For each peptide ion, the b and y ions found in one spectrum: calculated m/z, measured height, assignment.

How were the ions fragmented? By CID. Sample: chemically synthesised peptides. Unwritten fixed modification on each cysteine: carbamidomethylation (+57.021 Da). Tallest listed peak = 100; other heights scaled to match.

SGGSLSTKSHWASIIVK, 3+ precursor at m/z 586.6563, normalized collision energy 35
• 180.136,1 y3^2+
• 202.082,3 b3
• 246.181,4 y2
• 280.194,1 y5^2+
• 289.114,5 b4
• 359.265,5 y3
• 402.198,5 b5
• 403.206,3 b9^2+
• 408.753,4 y7^2+
• 471.736,15 b10^2+
• 472.349,8 y4
• 477.282,8 y8^2+
• 489.230,4 b6
• 520.798,12 y9^2+
• 559.381,23 y5
• 564.775,59 b11^2+
• 590.278,1 b7
• 600.294,5 b12^2+
• 630.419,32 y6
• 635.369,14 y11^2+
• 643.810,7 b13^2+
• 678.885,100 y12^2+
• 700.352,19 b14^2+
• 718.373,5 b8
• 735.427,62 y13^2+
• 756.894,22 b15^2+
• 778.943,19 y14^2+
• 805.405,10 b9
• 806.428,20 b16^2+
• 807.454,39 y15^2+
• 816.498,34 y7
• 835.965,9 y16^2+
• 942.464,6 b10
• 953.557,3 y8
• 1040.589,4 y9
• 1128.543,1 b11
• 1168.684,1 y10
• 1199.580,1 b12
• 1269.731,1 y11
• 1286.612,1 b13
• 1356.763,1 y12
• 1399.696,1 b14

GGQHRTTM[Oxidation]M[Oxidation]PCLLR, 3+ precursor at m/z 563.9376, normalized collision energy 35
• 175.119,9 y1
• 201.147,3 y3^2+
• 243.109,6 b3
• 281.163,2 y4^2+
• 288.203,4 y2
• 319.162,6 b6^2+
• 329.689,16 y5^2+
• 369.686,12 b7^2+
• 380.168,10 b4
• 401.287,7 y3
• 403.207,9 y6^2+
• 443.203,20 b8^2+
• 516.721,36 b9^2+
• 536.269,100 b5
• 577.772,4 y9^2+
• 637.316,4 b6
• 645.263,4 b11^2+
• 655.823,40 y10^2+
• 658.370,56 y5
• 701.805,8 b12^2+
• 724.352,74 y11^2+
• 738.364,6 b7
• 758.347,12 b13^2+
• 788.381,8 y12^2+
• 805.406,8 y6
• 885.400,5 b8
• 952.441,3 y7
• 1032.435,2 b9
• 1053.489,2 y8
• 1154.537,1 y9

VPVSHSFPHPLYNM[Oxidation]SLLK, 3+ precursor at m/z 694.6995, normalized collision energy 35
• 197.128,1 b2
• 260.197,3 y2
• 260.648,3 b5^2+
• 296.197,3 b3
• 361.199,1 y6^2+
• 373.281,2 y3
• 383.229,3 b4
• 426.224,2 b8^2+
• 442.731,1 y7^2+
• 460.313,1 y4
• 494.754,31 b9^2+
• 520.288,7 b5
• 543.280,4 b10^2+
• 547.799,100 y9^2+
• 599.822,10 b11^2+
• 607.320,6 b6
• 607.348,6 y5
• 616.329,8 y10^2+
• 664.855,22 y11^2+
• 681.354,2 b12^2+
• 721.391,7 y6
• 738.375,10 b13^2+
• 738.389,10 y12^2+
• 754.388,12 b7
• 781.905,28 y13^2+
• 811.893,6 b14^2+
• 850.435,33 y14^2+
• 851.441,5 b8
• 855.409,11 b15^2+
• 884.455,32 y7
• 911.951,22 b16^2+
• 943.485,61 y16^2+
• 968.493,23 b17^2+
• 988.500,46 b9
• 992.011,16 y17^2+
• 997.539,7 y8
• 1085.553,1 b10
• 1094.591,46 y9
• 1198.637,1 b11
• 1231.650,1 y10
• 1328.703,4 y11
• 1475.743,1 b13
• 1475.771,1 y12
• 1562.804,1 y13

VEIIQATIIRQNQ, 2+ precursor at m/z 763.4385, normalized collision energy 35
• 229.118,3 b2
• 261.119,3 y2
• 342.202,11 b3
• 386.227,1 y6^2+
• 389.178,9 y3
• 455.286,7 b4
• 472.270,1 y8^2+
• 536.299,1 y9^2+
• 545.279,100 y4
• 569.353,1 b10^2+
• 583.345,9 b5
• 592.841,5 y10^2+
• 633.382,10 b11^2+
• 649.383,6 y11^2+
• 654.382,16 b6
• 658.363,78 y5
• 690.404,35 b12^2+
• 713.904,1 y12^2+
• 755.430,6 b7
• 771.447,20 y6
• 868.514,31 b8
• 872.495,33 y7
• 943.532,27 y8
• 981.598,43 b9
• 1071.591,23 y9
• 1137.699,35 b10
• 1184.675,6 y10
• 1265.758,16 b11
• 1297.759,2 y11
• 1379.801,10 b12

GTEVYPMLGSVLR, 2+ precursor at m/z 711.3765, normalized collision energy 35
• 288.119,4 b3
• 288.203,4 y2
• 387.187,10 b4
• 387.271,10 y3
• 388.228,1 y7^2+
• 436.755,2 y8^2+
• 474.303,4 y4
• 518.286,5 y9^2+
• 531.325,12 y5
• 550.251,28 b5
• 567.821,1 y10^2+
• 632.342,4 y11^2+
• 644.409,4 y6
• 647.304,1 b6
• 775.449,2 y7
• 778.344,2 b7
• 872.502,100 y8
• 891.428,8 b8
• 948.450,3 b9
• 1035.482,43 b10
• 1035.566,43 y9
• 1134.550,8 b11
• 1134.634,8 y10
• 1247.634,1 b12
• 1263.677,1 y11

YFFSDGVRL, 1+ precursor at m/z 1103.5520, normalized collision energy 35
• 311.139,1 b2
• 387.271,1 y3
• 444.293,100 y4
• 458.207,1 b3
• 545.239,1 b4
• 559.320,2 y5
• 646.352,2 y6
• 660.266,2 b5
• 717.288,1 b6
• 793.420,5 y7
• 816.356,3 b7
• 940.489,2 y8
• 972.457,24 b8

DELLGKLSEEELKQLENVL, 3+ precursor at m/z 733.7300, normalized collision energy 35
• 231.170,1 y2
• 245.077,2 b2
• 345.213,1 y3
• 358.161,2 b3
• 385.226,1 b7^2+
• 422.250,1 y7^2+
• 471.245,3 b4
• 474.256,3 y4
• 493.264,1 b9^2+
• 528.266,1 b5
• 543.314,2 y9^2+
• 557.785,2 b10^2+
• 587.340,2 y5
• 607.835,1 y10^2+
• 622.306,4 b11^2+
• 656.361,3 b6
• 672.356,12 y11^2+
• 678.848,5 b12^2+
• 715.398,35 y6
• 769.445,2 b7
• 772.414,1 y13^2+
• 806.925,8 b14^2+
• 836.462,3 y14^2+
• 843.493,4 y7
• 856.477,5 b8
• 863.467,25 b15^2+
• 864.973,6 y15^2+
• 921.515,4 y16^2+
• 927.988,30 b16^2+
• 956.578,2 y8
• 978.057,16 y17^2+
• 985.010,100 b17^2+
• 985.520,100 b9
• 1034.544,42 b18^2+
• 1042.578,2 y18^2+
• 1085.620,1 y9
• 1114.563,1 b10
• 1214.663,1 y10
• 1243.605,1 b11
• 1356.689,1 b12
• 1484.784,1 b13
• 1612.843,1 b14
• 1671.916,1 y14

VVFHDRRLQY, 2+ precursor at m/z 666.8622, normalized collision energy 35
• 199.144,5 b2
• 310.140,45 y2
• 346.213,2 b3
• 368.217,10 y5^2+
• 423.224,6 y3
• 425.730,4 y6^2+
• 455.754,26 b7^2+
• 483.271,11 b4
• 494.260,4 y7^2+
• 512.296,14 b8^2+
• 576.325,100 b9^2+
• 579.325,9 y4
• 598.298,67 b5
• 617.328,39 y9^2+
• 735.426,80 y5
• 754.399,4 b6
• 850.453,2 y6
• 910.501,21 b7
• 987.512,1 y7
• 1023.585,18 b8
• 1134.580,2 y8
• 1151.643,7 b9

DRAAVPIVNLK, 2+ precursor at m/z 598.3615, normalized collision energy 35
• 257.143,1 b5^2+
• 260.197,5 y2
• 272.135,2 b2
• 305.669,4 b6^2+
• 342.226,1 y6^2+
• 343.172,1 b3
• 362.211,2 b7^2+
• 374.240,9 y3
• 411.745,4 b8^2+
• 414.210,2 b4
• 427.279,1 y8^2+
• 468.767,5 b9^2+
• 473.308,6 y4
• 513.278,26 b5
• 525.309,5 b10^2+
• 540.848,100 y10^2+
• 586.392,2 y5
• 610.331,1 b6
• 683.445,18 y6
• 723.415,26 b7
• 782.513,2 y7
• 822.483,24 b8
• 853.551,2 y8
• 924.588,5 y9
• 936.526,24 b9
• 1049.610,13 b10
• 1080.689,1 y10

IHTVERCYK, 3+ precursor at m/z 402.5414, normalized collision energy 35
• 147.113,1 y1
• 226.137,1 b4^2+
• 251.150,20 b2
• 310.176,1 y2
• 313.658,3 y4^2+
• 352.198,1 b3
• 368.709,1 b6^2+
• 378.179,1 y5^2+
• 427.713,3 y6^2+
• 448.724,1 b7^2+
• 451.266,1 b4
• 470.207,1 y3
• 478.237,100 y7^2+
• 530.256,4 b8^2+
• 546.766,24 y8^2+
• 580.309,1 b5
• 626.308,1 y4
• 755.350,1 y5
• 854.419,1 y6
• 896.441,1 b7
• 955.467,1 y7

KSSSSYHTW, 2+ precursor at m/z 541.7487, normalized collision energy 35
• 205.097,11 y1
• 216.134,4 b2
• 239.119,2 b5^2+
• 303.166,1 b3
• 306.145,45 y2
• 320.650,1 b6^2+
• 347.153,1 y5^2+
• 389.180,20 b7^2+
• 390.198,4 b4
• 434.185,1 y7^2+
• 439.704,100 b8^2+
• 443.204,8 y3
• 477.230,2 b5
• 606.267,2 y4
• 640.294,10 b6
• 693.299,4 y5
• 777.353,59 b7
• 780.331,4 y6
• 867.363,16 y7
• 878.400,16 b8
• 954.395,48 y8

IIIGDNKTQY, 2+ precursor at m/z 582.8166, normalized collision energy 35
• 182.081,10 y1
• 227.175,43 b2
• 310.140,5 y2
• 340.259,13 b3
• 377.727,1 b7^2+
• 384.680,1 y6^2+
• 397.281,4 b4
• 411.187,2 y3
• 413.190,1 y7^2+
• 428.250,3 b8^2+
• 469.733,85 y8^2+
• 492.280,47 b9^2+
• 512.308,5 b5
• 526.275,7 y9^2+
• 539.282,3 y4
• 626.351,3 b6
• 653.325,6 y5
• 754.446,5 b7
• 768.352,11 y6
• 825.374,49 y7
• 855.493,13 b8
• 938.458,100 y8
• 983.552,28 b9
• 1051.542,1 y9